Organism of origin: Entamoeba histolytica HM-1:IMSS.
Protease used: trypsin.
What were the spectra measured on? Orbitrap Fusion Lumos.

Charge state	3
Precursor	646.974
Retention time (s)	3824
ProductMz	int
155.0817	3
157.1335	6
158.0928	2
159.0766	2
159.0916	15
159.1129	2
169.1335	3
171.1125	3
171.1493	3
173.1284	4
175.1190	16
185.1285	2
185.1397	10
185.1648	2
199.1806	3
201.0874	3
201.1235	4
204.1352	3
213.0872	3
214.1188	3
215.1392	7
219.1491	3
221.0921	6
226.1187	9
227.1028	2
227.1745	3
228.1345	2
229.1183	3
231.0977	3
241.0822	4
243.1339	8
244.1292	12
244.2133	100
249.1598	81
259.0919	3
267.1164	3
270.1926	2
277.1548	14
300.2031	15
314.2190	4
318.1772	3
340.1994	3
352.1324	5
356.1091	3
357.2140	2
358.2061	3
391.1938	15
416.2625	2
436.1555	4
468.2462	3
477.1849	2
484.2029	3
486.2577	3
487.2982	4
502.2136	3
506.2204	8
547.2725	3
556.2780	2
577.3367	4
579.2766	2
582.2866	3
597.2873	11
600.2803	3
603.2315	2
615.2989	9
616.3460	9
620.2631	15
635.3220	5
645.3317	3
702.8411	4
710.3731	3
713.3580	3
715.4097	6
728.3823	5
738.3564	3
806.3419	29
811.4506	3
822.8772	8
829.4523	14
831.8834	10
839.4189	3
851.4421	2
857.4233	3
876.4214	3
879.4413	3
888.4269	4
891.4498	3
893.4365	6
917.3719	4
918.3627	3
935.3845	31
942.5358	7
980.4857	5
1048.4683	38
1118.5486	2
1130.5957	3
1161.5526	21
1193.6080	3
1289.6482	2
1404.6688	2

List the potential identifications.
YIEEDKLLEWNDSER
Estimated confidence: firm, 99%
Runners-up: none close

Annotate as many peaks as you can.
y1-NH3 (158.0928) | imm W (159.0916) | y1 (175.1190) | int(LL-CO) (199.1806) | int(IE-CO) (215.1392) | int(LL) (227.1745) | int(EE-CO) (231.0977) | int(EE-H2O) (241.0822) | int(IE) (243.1339) | int(DK) (244.1292) | a2 (249.1598) | int(EE) (259.0919) | b2 (277.1548) | int(DKL) (357.2140) | y3 (391.1938) | int(EDKL) (486.2577) | int(EEDK) (502.2136) | y4 (506.2204) | y5-NH3 (603.2315) | y5 (620.2631) | y10++ (645.3317) | y11++ (702.8411) | y6 (806.3419) | y13-H2O++ (822.8772) | y13++ (831.8834) | y14++ (888.4269) | b7 (891.4498) | y7-H2O (917.3719) | y7-NH3 (918.3627) | y7 (935.3845) | y8 (1048.4683) | y9 (1161.5526) | y10 (1289.6482) | y11 (1404.6688)